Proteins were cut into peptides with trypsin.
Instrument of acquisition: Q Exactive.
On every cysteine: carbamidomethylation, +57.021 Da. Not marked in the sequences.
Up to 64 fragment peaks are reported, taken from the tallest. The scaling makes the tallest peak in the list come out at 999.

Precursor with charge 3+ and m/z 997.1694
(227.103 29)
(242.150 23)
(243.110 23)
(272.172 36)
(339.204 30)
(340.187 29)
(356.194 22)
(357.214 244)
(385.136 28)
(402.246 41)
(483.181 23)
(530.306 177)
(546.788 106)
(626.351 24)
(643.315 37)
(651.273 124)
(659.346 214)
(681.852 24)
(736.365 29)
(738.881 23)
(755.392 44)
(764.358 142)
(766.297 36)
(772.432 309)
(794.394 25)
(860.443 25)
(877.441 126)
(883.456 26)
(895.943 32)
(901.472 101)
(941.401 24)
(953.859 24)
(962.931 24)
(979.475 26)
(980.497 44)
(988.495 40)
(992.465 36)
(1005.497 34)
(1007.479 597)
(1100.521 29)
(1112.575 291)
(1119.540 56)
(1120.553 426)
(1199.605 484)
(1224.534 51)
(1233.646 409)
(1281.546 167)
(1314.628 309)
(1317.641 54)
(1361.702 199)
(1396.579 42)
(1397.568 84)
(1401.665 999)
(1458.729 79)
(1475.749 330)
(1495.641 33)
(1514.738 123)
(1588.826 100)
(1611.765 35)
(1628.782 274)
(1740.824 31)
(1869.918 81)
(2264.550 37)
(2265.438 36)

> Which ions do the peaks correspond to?
402.246	y3
530.306	y4
659.346	y5
772.432	y6
901.472	y7
1112.575	y9
1199.605	y10
1314.628	y11
1401.665	y12
1514.738	y13
1628.782	y14
1869.918	y16
357.214	b3
626.351	b6
755.392	b7
1007.479	b9
1120.553	b10
1233.646	b11
1361.702	b12
1475.749	b13
1588.826	b14
895.943	b16²⁺
883.456	y7-H2O
1611.765	y14-NH3
339.204	b3-H2O
340.187	b3-NH3
1458.729	b13-NH3
1100.521	b20-H2O²⁺
227.103	internal PE
242.150	internal LQ
243.110	internal QN
356.194	internal LQN
483.181	internal TEHD
651.273	internal PATEHD

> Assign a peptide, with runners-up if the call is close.
KIDPATEHDILQNLSDSNPELEQNIR
Chance of being right: 0.99

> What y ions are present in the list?
y3, y4, y5, y6, y7, y9, y10, y11, y12, y13, y14 and y16.

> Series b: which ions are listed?
b3, b6, b7, b9, b10, b11, b12, b13, b14 and b16.

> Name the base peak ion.
The signal at m/z 1401.665 is annotated y12: the last 12 residues (SDSNPELEQNIR), charge 1+.

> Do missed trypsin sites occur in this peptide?
1, on the C-terminal side of K1.